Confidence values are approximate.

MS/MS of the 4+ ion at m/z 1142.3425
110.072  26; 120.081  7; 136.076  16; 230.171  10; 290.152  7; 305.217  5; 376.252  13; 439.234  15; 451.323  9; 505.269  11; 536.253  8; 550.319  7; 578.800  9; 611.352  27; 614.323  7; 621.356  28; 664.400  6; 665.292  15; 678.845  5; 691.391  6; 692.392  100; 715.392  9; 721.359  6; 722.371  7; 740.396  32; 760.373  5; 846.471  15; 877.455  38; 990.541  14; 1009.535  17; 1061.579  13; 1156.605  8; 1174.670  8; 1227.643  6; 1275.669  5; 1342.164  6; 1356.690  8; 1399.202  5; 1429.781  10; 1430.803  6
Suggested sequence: [TMTpro]-ASSAAPGYFAEYALGSDLHQDGGLLLNNPSALALHEC[Carbamidomethyl]K[TMTpro]
Confidence: probable
Precursor mass error: +5.8 ppm
Intensity explained: 84%
Backbone bonds with an ion: 18 of 37
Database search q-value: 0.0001
Protein's organism: Mus musculus
Measured neutral mass: 4565.341 Da
Order not shown by the fragments: P6-G7, Y12-L24, L25-N28, P29-A31
Peak annotations: 110.07 (imm. H), 120.08 (imm. F), 136.08 (imm. Y), 305.22 (whole tag), 376.25 (b1+), 439.23 (y4++), 451.32 (y1+), 536.25 (int(PGYFA)), 550.32 (b3+), 611.35 (y2+), 621.36 (b4+), 664.40 (a5+), 665.29 (int(PGYFAE)), 692.39 (b5+), 715.39 (y10++), 740.40 (y3+), 846.47 (b7+), 877.46 (y4+), 990.54 (y5+), 1009.54 (b8+), 1061.58 (y6+), 1156.61 (b9+), 1174.67 (y7+), 1227.64 (b10+), 1342.16 (b24++), 1356.69 (b11+), 1429.78 (y10+)

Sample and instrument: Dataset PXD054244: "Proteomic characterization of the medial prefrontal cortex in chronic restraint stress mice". In terms of species, the sample is from Mus musculus. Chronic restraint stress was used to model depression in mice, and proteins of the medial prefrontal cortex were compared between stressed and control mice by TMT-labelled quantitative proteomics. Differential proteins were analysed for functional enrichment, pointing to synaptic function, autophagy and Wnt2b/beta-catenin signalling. Recorded for this sample: material: medial prefrontal cortex. Proteolysis: trypsin. Which instrument? Orbitrap Fusion Lumos.